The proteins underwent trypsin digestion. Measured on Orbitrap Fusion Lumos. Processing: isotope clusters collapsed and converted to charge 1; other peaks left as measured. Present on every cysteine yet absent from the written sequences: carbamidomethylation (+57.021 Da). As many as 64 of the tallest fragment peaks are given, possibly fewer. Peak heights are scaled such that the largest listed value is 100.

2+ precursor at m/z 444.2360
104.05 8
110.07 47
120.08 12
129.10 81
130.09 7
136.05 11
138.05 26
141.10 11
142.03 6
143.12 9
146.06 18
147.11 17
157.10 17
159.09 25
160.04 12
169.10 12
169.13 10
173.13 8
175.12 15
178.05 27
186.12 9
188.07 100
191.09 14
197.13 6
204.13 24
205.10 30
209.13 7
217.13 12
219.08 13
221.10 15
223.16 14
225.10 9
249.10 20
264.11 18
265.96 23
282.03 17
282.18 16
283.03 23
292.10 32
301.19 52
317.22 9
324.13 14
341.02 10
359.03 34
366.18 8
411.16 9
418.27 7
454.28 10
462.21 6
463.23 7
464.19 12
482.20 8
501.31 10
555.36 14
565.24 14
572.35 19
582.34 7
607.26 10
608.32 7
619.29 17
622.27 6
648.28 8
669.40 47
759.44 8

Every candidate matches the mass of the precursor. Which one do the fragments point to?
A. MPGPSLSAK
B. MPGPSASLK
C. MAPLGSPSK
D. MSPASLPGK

Candidate D. How many b and y ions does each candidate match? 2 for A, 2 for B, 1 for C and 7 for D.

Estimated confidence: firm, 99%
Matched peaks: [(104.05, "immonium M"), (129.10, "y1-18"), (130.09, "y1-17"), (147.11, "y1"), (186.12, "y2-18"), (191.09, "a2"), (204.13, "y2"), (219.08, "b2"), (301.19, "y3"), (501.31, "y5"), (572.35, "y6"), (669.40, "y7")]